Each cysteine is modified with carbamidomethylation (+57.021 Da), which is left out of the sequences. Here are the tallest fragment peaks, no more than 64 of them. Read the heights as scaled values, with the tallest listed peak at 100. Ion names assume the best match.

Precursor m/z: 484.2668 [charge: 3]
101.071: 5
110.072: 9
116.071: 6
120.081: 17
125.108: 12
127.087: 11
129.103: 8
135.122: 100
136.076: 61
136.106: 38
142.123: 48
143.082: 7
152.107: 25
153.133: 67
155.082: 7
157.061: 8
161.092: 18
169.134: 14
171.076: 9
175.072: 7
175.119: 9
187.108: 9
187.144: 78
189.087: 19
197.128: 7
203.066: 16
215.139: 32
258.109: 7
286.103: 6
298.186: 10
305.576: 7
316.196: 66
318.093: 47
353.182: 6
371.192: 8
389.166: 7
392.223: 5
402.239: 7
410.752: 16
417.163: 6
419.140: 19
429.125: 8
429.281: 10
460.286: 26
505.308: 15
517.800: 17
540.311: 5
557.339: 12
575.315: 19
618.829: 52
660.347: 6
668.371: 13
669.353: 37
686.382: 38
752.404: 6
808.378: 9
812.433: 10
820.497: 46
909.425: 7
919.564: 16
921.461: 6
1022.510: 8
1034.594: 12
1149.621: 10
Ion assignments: 153.13: y1, 316.20: y2, 429.28: y3, 557.34: y4, 686.38: y5, 820.50: y6, 410.75: y6++, 919.56: y7, 460.29: y7++, 1034.59: y8, 517.80: y8++, 1149.62: y9, 575.32: y9++, 618.83: y10++, 669.35: y11++, 215.14: b2, 1022.51: b9, 135.12: y1-H2O, 136.11: y1-NH3, 298.19: y2-H2O, 540.31: y4-NH3, 668.37: y5-H2O, 402.24: y6-NH3++, 660.35: y11-H2O++, 197.13: b2-H2O, 187.14: a2, 161.09: internal-TS-CO, 171.08: internal-TS-H2O, 175.07: internal-SD-CO, 189.09: internal-TS, 203.07: internal-SD, 258.11: internal-EQ, 318.09: internal-SDD, 353.18: internal-EQI-H2O, 371.19: internal-EQI, 392.22: internal-K(+6.02)EQ, 417.16: internal-SDDV, 419.14: internal-TSDD, 505.31: internal-K(+6.02)EQI, 101.07: immonium Q, 136.08: immonium Y
Candidates:
  LTSDDVK(+6.02)EQIYK(+6.02) - 99%
Mods: a heavy SILAC label on K7 and a heavy SILAC label on K12 | Chemical formula: C51[13C]12H103N15O23 | Theoretical neutral mass: 1449.7754 Da | Precursor error: +2.2 ppm | Explained intensity: 80% | Cleavages seen: 11 of 11 | Organism: Mus musculus | Measured neutral mass: 1449.779 Da | Stretches of unproven order: none

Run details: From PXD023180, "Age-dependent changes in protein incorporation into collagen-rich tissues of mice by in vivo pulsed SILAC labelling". In terms of species, the sample is from Mus musculus. Sample details: treatment: pulsed SILAC heavy lysine diet. Enzyme: trypsin. Fragmentation = HCD.